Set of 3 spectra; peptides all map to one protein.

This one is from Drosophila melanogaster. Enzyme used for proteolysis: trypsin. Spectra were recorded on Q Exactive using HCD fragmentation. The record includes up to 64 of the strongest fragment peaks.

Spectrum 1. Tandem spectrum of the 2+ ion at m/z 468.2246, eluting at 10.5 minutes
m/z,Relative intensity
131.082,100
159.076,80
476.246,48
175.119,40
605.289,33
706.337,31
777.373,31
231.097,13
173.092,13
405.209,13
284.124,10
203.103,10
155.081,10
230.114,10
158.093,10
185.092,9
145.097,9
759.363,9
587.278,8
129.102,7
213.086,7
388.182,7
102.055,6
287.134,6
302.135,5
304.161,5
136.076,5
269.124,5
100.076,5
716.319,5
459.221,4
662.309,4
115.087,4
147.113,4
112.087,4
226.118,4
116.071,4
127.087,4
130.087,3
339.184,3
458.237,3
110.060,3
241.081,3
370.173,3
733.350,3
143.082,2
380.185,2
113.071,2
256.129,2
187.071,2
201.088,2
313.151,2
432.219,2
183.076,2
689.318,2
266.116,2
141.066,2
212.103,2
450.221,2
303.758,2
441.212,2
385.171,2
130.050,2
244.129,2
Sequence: SAATEATER (almost certain)
Labelled peaks:
  131.082 a2
  159.076 b2
  476.246 y4
  175.119 y1
  605.289 y5
  706.337 y6
  777.373 y7
  231.097 internal TE
  173.092 internal AT
  405.209 y3
  284.124 internal ATE-18
  203.103 internal TE-28
  155.081 internal AT-18
  230.114 b3
  158.093 y1-17
  145.097 internal AT-28
  759.363 y7-18
  587.278 y5-18
  213.086 internal TE-18
  388.182 y3-17
  102.055 immonium E
  287.134 y2-17
  302.135 internal ATE
  304.161 y2
  459.221 precursor-18(2+)
  115.087 internal AA-28
  112.087 immonium R-17
  226.118 internal AAT-18
  458.237 y4-18
  143.082 internal AA
  380.185 y7-18(2+)
  201.088 internal EA
  313.151 b4-18
  183.076 internal EA-18
  141.066 b2-18
  212.103 b3-18
  244.129 internal AAT

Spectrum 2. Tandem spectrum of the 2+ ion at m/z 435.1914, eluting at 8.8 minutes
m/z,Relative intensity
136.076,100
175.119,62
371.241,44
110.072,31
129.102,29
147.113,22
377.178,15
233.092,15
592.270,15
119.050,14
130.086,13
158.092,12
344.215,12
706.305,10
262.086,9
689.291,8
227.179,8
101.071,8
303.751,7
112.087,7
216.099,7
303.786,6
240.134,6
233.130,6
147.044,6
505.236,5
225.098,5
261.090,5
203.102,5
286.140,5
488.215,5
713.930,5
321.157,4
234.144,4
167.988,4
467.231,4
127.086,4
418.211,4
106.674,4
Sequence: YNSQSDR (almost certain)
Labelled peaks:
  136.076 immonium Y
  175.119 y1
  377.178 y3
  592.270 y5
  158.092 y1-17
  706.305 y6
  689.291 y6-17
  101.071 immonium Q
  112.087 immonium R-17
  216.099 internal SQ
  505.236 y4
  261.090 b2-17
  488.215 y4-17

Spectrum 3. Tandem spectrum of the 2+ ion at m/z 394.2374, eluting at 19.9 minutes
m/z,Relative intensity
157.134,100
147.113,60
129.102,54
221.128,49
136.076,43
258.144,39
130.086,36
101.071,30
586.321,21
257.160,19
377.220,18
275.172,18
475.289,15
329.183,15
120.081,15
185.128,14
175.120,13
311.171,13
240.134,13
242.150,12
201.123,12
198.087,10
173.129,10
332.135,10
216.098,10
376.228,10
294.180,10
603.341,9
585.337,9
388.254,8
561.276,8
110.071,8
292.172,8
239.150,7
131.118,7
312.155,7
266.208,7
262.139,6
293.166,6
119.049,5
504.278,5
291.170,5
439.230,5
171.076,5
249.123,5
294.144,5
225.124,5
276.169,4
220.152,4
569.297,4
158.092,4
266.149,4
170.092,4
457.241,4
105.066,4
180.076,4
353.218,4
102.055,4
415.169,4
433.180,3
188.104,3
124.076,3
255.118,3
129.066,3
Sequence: ALQSLQK (almost certain)
Labelled peaks:
  157.134 a2
  147.113 y1
  129.102 y1-18
  258.144 y2-17
  130.086 y1-17
  101.071 immonium Q
  586.321 y5-17
  257.160 y2-18
  275.172 y2
  475.289 y4
  329.183 internal LQS
  185.128 b2
  311.171 internal LQS-18
  603.341 y5
  585.337 y5-18
  388.254 y3
  457.241 internal QSLQ

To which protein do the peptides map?
LD34147p (Dmel\CG5080, Q7K3E2).

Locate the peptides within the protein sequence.
ALQSLQK (69-75), YNSQSDR (108-114), SAATEATER (296-304).

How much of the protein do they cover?
23 of 554 residues (4%).